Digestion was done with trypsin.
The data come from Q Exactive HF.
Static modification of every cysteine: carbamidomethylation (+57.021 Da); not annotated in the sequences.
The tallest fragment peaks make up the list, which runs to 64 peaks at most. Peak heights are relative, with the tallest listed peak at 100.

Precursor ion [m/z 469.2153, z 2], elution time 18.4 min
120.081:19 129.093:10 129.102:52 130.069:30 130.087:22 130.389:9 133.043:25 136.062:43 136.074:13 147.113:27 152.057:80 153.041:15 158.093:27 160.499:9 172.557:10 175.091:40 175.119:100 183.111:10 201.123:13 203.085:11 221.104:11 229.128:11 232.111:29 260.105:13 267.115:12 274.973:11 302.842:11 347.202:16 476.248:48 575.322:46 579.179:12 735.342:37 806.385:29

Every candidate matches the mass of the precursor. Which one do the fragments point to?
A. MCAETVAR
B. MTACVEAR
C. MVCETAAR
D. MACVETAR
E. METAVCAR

MACVETAR (D). How many b and y ions does each candidate match? 3 for A, 2 for B, 2 for C, 7 for D and 2 for E.

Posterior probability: 0.99
Annotated peaks: y1 (175.119) | y3 (347.202) | y4 (476.248) | y5 (575.322) | y6 (735.342) | y7 (806.385) | b2 (203.085) | y1-17 (158.093) | y2-17 (229.128) | a2 (175.091) | internal CV-28 (232.111) | internal CV (260.105) | Imm-C(cam) (133.043)